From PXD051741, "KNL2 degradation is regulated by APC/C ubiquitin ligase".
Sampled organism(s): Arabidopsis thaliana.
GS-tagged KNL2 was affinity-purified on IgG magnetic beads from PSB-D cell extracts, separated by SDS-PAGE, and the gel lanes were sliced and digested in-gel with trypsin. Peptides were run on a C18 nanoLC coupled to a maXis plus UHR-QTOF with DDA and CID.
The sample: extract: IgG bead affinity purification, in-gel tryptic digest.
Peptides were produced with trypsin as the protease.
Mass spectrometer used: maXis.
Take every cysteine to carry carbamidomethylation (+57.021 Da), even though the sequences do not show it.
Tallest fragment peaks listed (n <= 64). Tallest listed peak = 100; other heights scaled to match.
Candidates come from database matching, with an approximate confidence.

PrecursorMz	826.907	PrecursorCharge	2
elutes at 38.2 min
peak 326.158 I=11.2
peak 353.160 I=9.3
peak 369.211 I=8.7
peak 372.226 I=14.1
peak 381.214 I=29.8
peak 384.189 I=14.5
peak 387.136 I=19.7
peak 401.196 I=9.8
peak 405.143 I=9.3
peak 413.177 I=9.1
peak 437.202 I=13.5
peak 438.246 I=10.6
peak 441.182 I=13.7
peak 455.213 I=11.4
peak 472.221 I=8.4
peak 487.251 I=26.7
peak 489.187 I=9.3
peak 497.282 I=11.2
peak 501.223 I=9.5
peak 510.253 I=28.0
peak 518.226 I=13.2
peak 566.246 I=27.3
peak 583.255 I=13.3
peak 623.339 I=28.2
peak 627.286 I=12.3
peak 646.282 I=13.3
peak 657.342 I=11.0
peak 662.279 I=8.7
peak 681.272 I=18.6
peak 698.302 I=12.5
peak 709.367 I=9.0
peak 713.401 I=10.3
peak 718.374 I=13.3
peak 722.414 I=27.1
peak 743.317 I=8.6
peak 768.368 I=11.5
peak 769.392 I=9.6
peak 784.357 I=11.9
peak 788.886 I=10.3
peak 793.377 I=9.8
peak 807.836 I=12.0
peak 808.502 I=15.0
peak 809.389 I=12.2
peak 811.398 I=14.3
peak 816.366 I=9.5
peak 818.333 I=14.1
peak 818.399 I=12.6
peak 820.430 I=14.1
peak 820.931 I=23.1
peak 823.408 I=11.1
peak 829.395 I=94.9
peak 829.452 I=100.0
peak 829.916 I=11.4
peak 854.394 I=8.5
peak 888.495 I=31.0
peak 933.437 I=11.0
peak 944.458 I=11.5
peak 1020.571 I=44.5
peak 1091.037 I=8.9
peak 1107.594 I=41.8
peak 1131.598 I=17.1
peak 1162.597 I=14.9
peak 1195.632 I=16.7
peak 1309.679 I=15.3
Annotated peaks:
y_3	381.21
y_4	510.25
y_5	623.34
y_6	722.41
b_8	818.33
precursor-NH3(2+)	818.40
y_9	1020.57
y_10	1107.59
Best candidate: ESQNSSGQIVLEYAK - 99%
Molecular formula: C70H113N19O27; Calculated monoisotopic mass: 1651.8053 Da; Matched intensity: 20%; Neutral mass: 1651.799 Da